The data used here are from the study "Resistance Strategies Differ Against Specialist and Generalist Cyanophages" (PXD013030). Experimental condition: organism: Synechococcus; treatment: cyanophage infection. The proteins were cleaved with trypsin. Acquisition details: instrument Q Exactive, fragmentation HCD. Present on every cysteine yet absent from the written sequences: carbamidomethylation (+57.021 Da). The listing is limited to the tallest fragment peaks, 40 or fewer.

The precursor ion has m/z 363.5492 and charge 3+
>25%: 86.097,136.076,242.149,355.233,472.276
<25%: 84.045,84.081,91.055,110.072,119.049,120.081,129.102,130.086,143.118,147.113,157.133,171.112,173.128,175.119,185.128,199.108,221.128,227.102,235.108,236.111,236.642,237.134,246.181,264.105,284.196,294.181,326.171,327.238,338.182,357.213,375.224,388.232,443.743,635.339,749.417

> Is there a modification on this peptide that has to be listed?
No.

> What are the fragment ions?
{"imm E-H2O": 84.045, "imm K-NH3": 84.081, "imm L/I": 86.097, "y1-H2O+": 129.102, "y1-NH3+": 130.086, "imm Y": 136.076, "a2+": 143.118, "y1+": 147.113, "internal AL-CO": 157.133, "b2+": 171.112, "internal AL": 185.128, "internal PE-CO": 199.108, "internal PE": 227.102, "y4++": 236.642, "b3+": 242.149, "y2+": 246.181, "internal VAL": 284.196, "internal PEV": 326.171, "a4+": 327.238, "b4+": 355.233, "y3-H2O+": 357.213, "y3+": 375.224, "y4+": 472.276, "y5+": 635.339}

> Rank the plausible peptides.
AVALVYPEVK
Posterior probability: 99%

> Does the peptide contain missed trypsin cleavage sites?
Zero missed sites.

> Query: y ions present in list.
y1, y2, y3, y4 and y5.

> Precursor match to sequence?
Theoretical m/z = 363.5499, thus error = -1.8 ppm.